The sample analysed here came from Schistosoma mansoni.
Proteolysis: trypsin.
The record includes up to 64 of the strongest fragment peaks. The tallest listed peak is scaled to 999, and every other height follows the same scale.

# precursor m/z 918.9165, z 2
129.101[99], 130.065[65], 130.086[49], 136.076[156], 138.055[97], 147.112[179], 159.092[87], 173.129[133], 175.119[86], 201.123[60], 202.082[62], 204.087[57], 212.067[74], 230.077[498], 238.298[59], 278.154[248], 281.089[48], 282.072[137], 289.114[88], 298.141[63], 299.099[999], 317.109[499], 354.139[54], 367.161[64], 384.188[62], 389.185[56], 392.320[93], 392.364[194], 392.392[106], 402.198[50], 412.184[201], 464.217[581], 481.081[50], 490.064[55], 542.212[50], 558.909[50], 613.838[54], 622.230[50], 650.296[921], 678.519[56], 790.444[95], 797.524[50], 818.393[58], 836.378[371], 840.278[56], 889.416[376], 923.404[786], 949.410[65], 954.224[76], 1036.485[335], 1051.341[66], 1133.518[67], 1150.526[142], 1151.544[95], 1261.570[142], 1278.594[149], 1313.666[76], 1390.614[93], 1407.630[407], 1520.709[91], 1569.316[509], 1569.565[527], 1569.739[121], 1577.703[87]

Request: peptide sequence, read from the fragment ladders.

The precursor has m/z 918.9165 and charge 2+, which gives a neutral mass of 1835.818 Da.

y series, C-terminal residue first, counted from water plus a proton (19.018):
y1 147.112: +128.094 = K
y2 278.154: +131.042 = M
y(n) 464.217: +186.063 = perhaps W, or A + D, or E + G (order unknown)
y(n) 650.296: +186.079 = W
y(n) 836.378: +186.082 = W
y(n) 923.404: +87.026 = S
y(n) 1036.485: +113.081 = L/I
y(n) 1150.526: +114.041 = N
y(n) 1278.594: +128.068 = Q
y(n) 1407.630: +129.036 = E
y(n) 1520.709: +113.079 = L/I
Intact peptide (MH+) less the final y ion: 316.12 = perhaps C(+57.02) + R (order unknown)

b-ion ladder, read starting at the N-terminus, from a single proton (1.007):
b2 230.077: +229.070 = perhaps D + N (order unknown)
b3 317.109: +87.032 = S

Combined: <229.070>SLEQNLSWW<186.063>MK. These steps give only the mass of each gap. L stands for leucine or isoleucine, which have the same mass.

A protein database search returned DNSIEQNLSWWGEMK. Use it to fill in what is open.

229.070: DN, 229.070 by calculation
186.063: GE, 186.064 by calculation
Calculated mass 1835.815 Da; observed 1835.818 Da.

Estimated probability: 99%
Matched peaks: 147.112: y1, 278.154: y2, 464.217: y4, 650.296: y5, 836.378: y6, 923.404: y7, 1036.485: y8, 1150.526: y9, 1278.594: y10, 1407.630: y11, 1520.709: y12, 230.077: b2, 317.109: b3, 129.101: y1-H2O, 130.086: y1-NH3, 389.185: y3-H2O, 1133.518: y9-NH3, 1261.570: y10-NH3, 1390.614: y11-NH3, 212.067: b2-H2O, 299.099: b3-H2O, 412.184: b4-H2O, 542.212: b5-NH3, 202.082: a2, 289.114: a3, 173.129: int(SI-CO), 201.123: int(SI), 159.092: W immonium